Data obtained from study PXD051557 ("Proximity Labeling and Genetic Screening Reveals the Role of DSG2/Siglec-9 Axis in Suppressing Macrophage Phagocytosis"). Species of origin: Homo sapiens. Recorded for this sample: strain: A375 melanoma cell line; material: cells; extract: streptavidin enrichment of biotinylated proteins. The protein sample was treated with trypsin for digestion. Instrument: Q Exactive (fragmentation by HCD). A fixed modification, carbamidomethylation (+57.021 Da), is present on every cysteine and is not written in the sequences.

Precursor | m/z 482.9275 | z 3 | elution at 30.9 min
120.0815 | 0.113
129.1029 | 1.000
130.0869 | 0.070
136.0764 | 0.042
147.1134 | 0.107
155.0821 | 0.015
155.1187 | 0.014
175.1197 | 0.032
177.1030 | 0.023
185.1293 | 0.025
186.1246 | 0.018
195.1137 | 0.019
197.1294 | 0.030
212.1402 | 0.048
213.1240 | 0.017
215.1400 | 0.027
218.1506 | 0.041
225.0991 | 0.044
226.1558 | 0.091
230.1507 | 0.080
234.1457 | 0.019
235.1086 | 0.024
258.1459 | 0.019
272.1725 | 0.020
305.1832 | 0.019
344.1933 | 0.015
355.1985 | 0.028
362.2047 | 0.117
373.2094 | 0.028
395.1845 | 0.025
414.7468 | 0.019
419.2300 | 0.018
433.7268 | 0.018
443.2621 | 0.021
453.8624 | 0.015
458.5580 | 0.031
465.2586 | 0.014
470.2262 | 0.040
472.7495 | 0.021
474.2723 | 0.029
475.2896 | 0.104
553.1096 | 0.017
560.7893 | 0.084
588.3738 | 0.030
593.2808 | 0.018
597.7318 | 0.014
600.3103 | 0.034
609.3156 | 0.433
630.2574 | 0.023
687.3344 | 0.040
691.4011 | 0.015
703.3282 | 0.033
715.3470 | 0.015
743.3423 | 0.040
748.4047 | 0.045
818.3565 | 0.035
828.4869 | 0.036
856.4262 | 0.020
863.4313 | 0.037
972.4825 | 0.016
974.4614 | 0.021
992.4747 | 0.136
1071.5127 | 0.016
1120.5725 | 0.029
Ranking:
#1 TKPKEDCLLGSAK | 99%
PTMs: only the fixed ones
Formula: C61H107N17O21S
Mass error: +4.0 ppm
Intensity explained: 74%
Bond coverage: 11 of 12
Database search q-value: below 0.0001
Annotated peaks: {"129.1029": "y1-H2O+", "130.0869": "y1-NH3+", "147.1134": "y1+", "212.1402": "b2-H2O+", "213.1240": "b2-NH3+", "218.1506": "y2+", "226.1558": "KP internal", "230.1507": "b2+", "258.1459": "KE internal", "305.1832": "y3+", "344.1933": "y4-H2O+", "355.1985": "PKE internal", "362.2047": "y4+", "470.2262": "PKED internal", "475.2896": "y5+", "560.7893": "y10++", "588.3738": "y6+", "600.3103": "y11-H2O++", "609.3156": "y11++", "630.2574": "PKEDC internal", "743.3423": "PKEDCL internal", "748.4047": "y7+", "863.4313": "y8+", "972.4825": "b8+", "974.4614": "y9-H2O+", "992.4747": "y9+", "1120.5725": "y10+"}